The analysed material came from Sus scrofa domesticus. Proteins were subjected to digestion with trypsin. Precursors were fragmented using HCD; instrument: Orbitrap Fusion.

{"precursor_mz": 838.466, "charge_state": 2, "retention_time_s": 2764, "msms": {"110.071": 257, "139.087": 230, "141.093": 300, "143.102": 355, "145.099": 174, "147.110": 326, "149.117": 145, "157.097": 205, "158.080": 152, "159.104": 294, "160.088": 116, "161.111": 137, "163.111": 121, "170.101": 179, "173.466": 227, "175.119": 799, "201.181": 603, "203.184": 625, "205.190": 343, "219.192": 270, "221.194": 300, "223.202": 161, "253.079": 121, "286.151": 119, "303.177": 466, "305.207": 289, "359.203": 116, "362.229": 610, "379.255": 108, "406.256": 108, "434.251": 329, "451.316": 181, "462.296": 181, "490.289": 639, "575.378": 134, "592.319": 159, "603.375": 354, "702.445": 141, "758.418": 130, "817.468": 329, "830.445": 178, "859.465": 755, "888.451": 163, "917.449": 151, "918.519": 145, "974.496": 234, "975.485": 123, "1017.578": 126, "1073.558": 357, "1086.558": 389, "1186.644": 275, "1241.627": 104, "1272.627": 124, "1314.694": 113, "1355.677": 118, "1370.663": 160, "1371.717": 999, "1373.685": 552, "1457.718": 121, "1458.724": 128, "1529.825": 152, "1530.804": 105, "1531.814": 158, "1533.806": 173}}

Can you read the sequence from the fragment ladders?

The neutral mass is 1674.917 Da for the 2+ precursor at m/z 838.466.

Starting from water plus a proton (19.018), the y series reads from the C-terminus:
y1 175.119: +156.101 = R
y2 303.177: +128.058 = Q
y(n) 758.418: +455.241 = a stretch of undetermined residues
y(n) 859.465: +101.047 = T
y(n) 974.496: +115.031 = D
y(n) 1073.558: +99.062 = V
y(n) 1186.644: +113.086 = L/I
y(n) 1314.694: +128.050 = Q
Subtract the last y ion from the whole peptide (MH+): 361.23 = G with the terminal +304.21

Series: b; read from: N-terminus; start: a proton (1.007):
b1 362.229: +361.222 = G with the terminal +304.21
b2 490.289: +128.060 = Q
b3 603.375: +113.086 = L/I
b4 702.445: +99.070 = V
b5 817.468: +115.023 = D
b6 918.519: +101.051 = T
b7 1017.578: +99.059 = V

Given the precursor mass, the b ion at 1017.578 and the y ion at 303.177 break bonds that are 356.18 apart: a stretch of undetermined residues

What the steps support is (itraq8)-GQLVDTV<gap 356.18>QR; they leave the rest open. L is written for L/I.

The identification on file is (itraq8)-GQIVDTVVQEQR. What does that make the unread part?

The gap of 356.18 is VQE, calculated 356.170.
The peptide's calculated mass is 1674.921 Da.

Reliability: 99%
Assignments: 175.119 (y1); 286.151 (y2-NH3); 303.177 (y2); 362.229 (b1); 462.296 (a2); 490.289 (b2); 575.378 (a3); 603.375 (b3); 702.445 (b4); 758.418 (y6); 817.468 (b5); 859.465 (y7); 918.519 (b6); 974.496 (y8); 1017.578 (b7); 1073.558 (y9); 1186.644 (y10); 1314.694 (y11)